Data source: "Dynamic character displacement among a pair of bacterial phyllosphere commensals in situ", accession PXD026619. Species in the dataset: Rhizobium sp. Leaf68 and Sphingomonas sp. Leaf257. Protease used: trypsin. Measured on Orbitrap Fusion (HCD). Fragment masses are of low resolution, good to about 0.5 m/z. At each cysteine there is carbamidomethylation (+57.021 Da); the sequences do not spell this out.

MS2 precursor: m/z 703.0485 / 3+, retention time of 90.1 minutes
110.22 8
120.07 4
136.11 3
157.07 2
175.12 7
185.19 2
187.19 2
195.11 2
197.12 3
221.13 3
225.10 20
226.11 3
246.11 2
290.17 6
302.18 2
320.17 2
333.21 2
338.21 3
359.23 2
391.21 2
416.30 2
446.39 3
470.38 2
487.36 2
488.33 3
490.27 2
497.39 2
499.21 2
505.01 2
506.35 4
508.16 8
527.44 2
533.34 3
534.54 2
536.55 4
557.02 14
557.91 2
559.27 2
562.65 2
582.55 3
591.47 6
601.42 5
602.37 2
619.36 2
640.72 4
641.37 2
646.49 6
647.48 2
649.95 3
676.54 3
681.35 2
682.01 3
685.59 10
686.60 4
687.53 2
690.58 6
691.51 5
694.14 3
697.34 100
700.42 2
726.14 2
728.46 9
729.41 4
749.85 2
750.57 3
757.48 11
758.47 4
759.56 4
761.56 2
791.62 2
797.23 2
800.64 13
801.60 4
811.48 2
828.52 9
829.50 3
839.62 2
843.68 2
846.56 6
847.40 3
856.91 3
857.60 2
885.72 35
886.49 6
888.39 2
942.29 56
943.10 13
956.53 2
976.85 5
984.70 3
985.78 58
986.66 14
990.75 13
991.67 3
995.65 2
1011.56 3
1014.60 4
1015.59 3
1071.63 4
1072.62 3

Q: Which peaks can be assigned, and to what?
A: 175.12 = y1 +R; 487.36 = y5; 728.46 = y8 +AAV; 557.02 = y11++ +RID; 649.95 = y13++ +AD; 685.59 = y14++ +A; 800.64 = y16++ +TE; 885.72 = y18++ +GL; 942.29 = y19++ +L; 985.78 = y20++ +S; 225.10 = b2 +HS; 338.21 = b3 +L; 761.56 = b15++; 846.56 = b17++ +VA; 197.12 = a2; 508.16 = b5 or b15+++; 697.34 = precursor-H2O+++; 729.41 = y8 isotope

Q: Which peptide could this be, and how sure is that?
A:
#1 HSLGLTEAADRIDAAVAGAIR - 0.99